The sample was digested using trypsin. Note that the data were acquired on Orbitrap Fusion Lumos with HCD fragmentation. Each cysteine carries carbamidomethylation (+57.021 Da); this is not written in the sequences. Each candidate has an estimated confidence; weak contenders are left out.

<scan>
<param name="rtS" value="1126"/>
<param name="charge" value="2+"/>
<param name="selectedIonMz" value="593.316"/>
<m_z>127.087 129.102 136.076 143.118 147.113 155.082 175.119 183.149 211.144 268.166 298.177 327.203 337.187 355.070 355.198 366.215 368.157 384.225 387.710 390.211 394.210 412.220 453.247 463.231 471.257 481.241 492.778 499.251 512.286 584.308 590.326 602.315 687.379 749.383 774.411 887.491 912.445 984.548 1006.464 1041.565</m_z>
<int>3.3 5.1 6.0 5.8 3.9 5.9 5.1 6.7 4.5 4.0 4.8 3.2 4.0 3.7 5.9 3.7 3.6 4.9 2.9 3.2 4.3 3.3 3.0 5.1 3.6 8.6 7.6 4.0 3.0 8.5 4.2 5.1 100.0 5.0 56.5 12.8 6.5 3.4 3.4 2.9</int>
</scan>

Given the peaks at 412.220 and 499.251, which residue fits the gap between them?
The two peaks differ by 87.031; this matches serine (S), residue mass 87.032.

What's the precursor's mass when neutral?
Mass (neutral) 1184.617 Da, computed as (m/z − 1.00728) × 2.

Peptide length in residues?
12 residues.

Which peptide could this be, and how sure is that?
- GSGPLSPSIQSR - near certain

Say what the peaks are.
int(GP-CO) (127.087); int(GP) (155.082); y1 (175.119); int(PL-CO) (183.149); int(PL) (211.144); int(GPL) (268.166); int(PLS) (298.177); int(SGPL) (355.198); a5 (384.225); y7 2+ (387.710); y3 (390.211); b5-H2O (394.210); b5 (412.220); a6 (471.257); b6-H2O (481.241); y9 2+ (492.778); b6 (499.251); y10-H2O 2+ (512.286); parent-H2O 2+ (584.308); y5 (590.326); y6 (687.379); y7 (774.411); y8 (887.491); y9 (984.548); y10 (1041.565)

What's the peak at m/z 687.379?
The signal at m/z 687.379 corresponds to y6, namely the last 6 residues (PSIQSR), charge 1+.